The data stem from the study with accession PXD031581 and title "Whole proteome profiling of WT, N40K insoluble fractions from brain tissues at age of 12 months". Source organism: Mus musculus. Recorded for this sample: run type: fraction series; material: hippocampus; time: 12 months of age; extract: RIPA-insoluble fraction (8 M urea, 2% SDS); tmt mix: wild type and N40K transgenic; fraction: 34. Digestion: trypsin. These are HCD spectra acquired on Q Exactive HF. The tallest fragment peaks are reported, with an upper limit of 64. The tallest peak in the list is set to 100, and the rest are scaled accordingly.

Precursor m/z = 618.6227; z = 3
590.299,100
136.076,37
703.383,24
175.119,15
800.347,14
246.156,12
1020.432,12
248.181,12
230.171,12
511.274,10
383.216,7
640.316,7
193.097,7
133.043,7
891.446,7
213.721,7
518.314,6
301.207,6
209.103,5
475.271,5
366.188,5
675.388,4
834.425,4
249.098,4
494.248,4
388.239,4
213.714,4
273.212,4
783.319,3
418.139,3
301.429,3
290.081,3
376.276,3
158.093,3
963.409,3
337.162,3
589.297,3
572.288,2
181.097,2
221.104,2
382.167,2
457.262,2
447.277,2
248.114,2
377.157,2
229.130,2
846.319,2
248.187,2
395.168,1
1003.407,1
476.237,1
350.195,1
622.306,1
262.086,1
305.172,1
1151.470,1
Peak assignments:
b4	590.299
Y immonium	136.076
b5	703.383
y1	175.119
y6	800.347
y2	246.156
y8	1020.432
whole tag	230.171
y4	511.274
y3	383.216
y5	640.316
C(cam) immonium	133.043
b7	891.446
b1	301.207
int(HA)	209.103
b3	475.271
y3-17	366.188
a5	675.388
b6	834.425
y4-17	494.248
b2	388.239
a1	273.212
y6-17	783.319
int(C[+57.0215]EQ)	418.139
int(C[+57.0215]E)	290.081
y1-17	158.093
y7	963.409
int(QHA)	337.162
b4-18	572.288
b3-18	457.262
a3	447.277
int(EQH-18)	377.157
y2-17	229.130
int(EQH)	395.168
y8-17	1003.407
y5-18	622.306
int(C[+57.0215]E-28)	262.086
y9	1151.470
Candidates:
#1 [+229.1629]-ASSDLMGYC[+57.0215]EQHAR [very high]
Molecular formula: C73[13C]4H121N22[15N]O26S2 | Mass error: +3.4 ppm | Share of listed intensity explained: 84% | Bond coverage: 13 of 13 | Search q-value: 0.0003 | Protein match: Guanine nucleotide-binding protein G(I)/G(S)/G(O) subunit gamma-7 (Gng7, Q61016) | Species: Mus musculus | Measured neutral mass: 1852.846 Da | Residues the ladder does not order: none